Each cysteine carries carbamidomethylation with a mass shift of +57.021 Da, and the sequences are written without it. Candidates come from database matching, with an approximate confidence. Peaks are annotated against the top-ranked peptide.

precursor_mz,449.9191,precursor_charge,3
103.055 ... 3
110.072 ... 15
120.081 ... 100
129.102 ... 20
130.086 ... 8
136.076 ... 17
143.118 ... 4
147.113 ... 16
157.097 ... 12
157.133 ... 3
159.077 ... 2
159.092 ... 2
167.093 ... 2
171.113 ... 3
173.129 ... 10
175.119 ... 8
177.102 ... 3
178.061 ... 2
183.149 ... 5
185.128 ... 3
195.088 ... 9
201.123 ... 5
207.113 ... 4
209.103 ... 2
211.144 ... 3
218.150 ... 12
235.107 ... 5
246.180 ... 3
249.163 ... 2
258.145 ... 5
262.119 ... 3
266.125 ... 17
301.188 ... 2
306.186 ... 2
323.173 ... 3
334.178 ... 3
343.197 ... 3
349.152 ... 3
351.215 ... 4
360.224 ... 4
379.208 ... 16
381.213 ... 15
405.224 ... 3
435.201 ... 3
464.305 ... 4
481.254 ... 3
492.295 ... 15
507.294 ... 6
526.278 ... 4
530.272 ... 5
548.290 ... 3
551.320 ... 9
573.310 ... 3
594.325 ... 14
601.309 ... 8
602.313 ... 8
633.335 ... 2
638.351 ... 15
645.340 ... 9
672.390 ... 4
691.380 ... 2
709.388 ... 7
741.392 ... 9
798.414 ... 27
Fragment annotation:
m/z 147.113: y1 +K
m/z 218.150: y2 +A
m/z 381.213: y3 +Y
m/z 551.320: y5 +GI
m/z 638.351: y6 +S
m/z 709.388: y7 +A
m/z 195.088: b2 +GH
m/z 266.125: b3 +A
m/z 379.208: b4 +I
m/z 492.295: b5 +L
m/z 129.102: y1-18
m/z 130.086: y1-17
m/z 201.123: y2-17
m/z 691.380: y7-18
m/z 167.093: a2
m/z 351.215: a4
m/z 143.118: internal GI-28
m/z 157.133: internal AI-28
m/z 159.077: internal AS
m/z 171.113: internal GI
m/z 185.128: internal AI
m/z 207.113: internal YA-28
m/z 209.103: internal HA
m/z 235.107: internal YA
m/z 258.145: internal SGI
m/z 334.178: internal GIY
m/z 110.072: immonium H
m/z 120.081: immonium F
m/z 136.076: immonium Y
Matches: {"GHAILFASGIYAK": "70%", "GHALLFASGIYAK": "30%"}
The sequence fits with Ile and with Leu.
Likely also present: RFPEAVPLMER [z=3] - y1 175.119, y3 435.201, b4 530.272, y4 548.290, b5 601.309, y5 645.340

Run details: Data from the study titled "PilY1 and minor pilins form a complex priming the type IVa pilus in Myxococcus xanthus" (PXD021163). organism=Myxococcus xanthus DK 1622. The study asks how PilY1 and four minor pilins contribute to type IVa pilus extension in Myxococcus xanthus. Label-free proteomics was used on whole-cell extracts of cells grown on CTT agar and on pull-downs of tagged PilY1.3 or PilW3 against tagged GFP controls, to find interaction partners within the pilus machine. Conditions of this sample: strain: DK1622 derivative. The proteins were cleaved with trypsin. Measurements were performed with Q Exactive as the instrument.